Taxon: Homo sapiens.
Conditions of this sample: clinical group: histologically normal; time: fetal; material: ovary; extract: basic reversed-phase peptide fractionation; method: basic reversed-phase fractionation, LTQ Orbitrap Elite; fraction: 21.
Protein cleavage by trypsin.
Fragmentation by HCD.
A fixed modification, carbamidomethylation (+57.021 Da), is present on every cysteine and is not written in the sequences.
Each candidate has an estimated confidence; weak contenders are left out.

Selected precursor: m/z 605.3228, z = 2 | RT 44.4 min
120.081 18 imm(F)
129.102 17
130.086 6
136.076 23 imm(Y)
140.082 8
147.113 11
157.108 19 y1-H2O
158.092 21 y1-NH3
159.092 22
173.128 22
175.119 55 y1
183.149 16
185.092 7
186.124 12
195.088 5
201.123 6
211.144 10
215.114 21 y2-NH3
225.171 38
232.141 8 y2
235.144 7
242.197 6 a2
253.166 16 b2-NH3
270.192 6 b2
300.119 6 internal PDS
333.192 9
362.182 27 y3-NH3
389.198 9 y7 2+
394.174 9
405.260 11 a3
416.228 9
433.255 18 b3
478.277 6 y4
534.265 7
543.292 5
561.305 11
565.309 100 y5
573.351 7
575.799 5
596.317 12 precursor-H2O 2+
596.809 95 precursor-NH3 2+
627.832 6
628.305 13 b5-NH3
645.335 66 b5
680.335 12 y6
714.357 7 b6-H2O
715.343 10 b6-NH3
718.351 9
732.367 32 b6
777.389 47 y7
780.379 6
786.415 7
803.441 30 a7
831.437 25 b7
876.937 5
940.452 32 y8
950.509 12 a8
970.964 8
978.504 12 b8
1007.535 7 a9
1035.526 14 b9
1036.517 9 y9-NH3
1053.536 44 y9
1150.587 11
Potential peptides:
1. RLYPDSVFGR (prob. 99%)
Mods: none
Chemical formula: C55H84N16O15
Backbone bonds with an ion: 9 of 9
Protein: Structural maintenance of chromosomes protein 1B (SMC1B, Q8NDV3)
Location: 509-518
Organism: Homo sapiens